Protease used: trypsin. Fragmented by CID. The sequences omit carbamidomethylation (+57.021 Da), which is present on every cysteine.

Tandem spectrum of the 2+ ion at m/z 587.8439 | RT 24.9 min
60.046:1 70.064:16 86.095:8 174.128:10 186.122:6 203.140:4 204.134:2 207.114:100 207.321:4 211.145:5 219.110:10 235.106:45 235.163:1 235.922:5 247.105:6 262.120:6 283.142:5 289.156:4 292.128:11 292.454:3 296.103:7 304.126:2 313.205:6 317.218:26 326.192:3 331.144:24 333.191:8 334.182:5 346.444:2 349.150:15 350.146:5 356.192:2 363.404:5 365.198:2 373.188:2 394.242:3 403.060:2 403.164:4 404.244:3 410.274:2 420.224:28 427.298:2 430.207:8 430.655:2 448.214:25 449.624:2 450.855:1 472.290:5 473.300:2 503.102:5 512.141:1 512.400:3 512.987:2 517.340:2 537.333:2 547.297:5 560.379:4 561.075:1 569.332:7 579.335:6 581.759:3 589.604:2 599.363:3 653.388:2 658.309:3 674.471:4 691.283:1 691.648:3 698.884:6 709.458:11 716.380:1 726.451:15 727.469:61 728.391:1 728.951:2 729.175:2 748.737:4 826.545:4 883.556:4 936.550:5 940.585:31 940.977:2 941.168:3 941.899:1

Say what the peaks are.
204.13 -> y2, 317.22 -> y3, 404.24 -> y4, 517.34 -> y5, 727.47 -> y7, 826.55 -> y8, 883.56 -> y9, 940.59 -> y10, 235.11 -> b2, 292.13 -> b3, 349.15 -> b4, 448.21 -> b5, 186.12 -> y2-H2O, 709.46 -> y7-H2O, 331.14 -> b4-H2O, 430.21 -> b5-H2O, 207.11 -> a2, 420.22 -> a5, 579.34 -> precursor-NH3(2+), 211.15 -> internal-PL, 262.12 -> internal-FGG, 70.06 -> immonium P, 86.10 -> immonium L/I

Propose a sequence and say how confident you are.
* SFGGVPLISLGK, secure

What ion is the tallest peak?
The peak at m/z 207.114 is the ion a2, which here means the first 2 residues (SF), charge 1+, minus CO.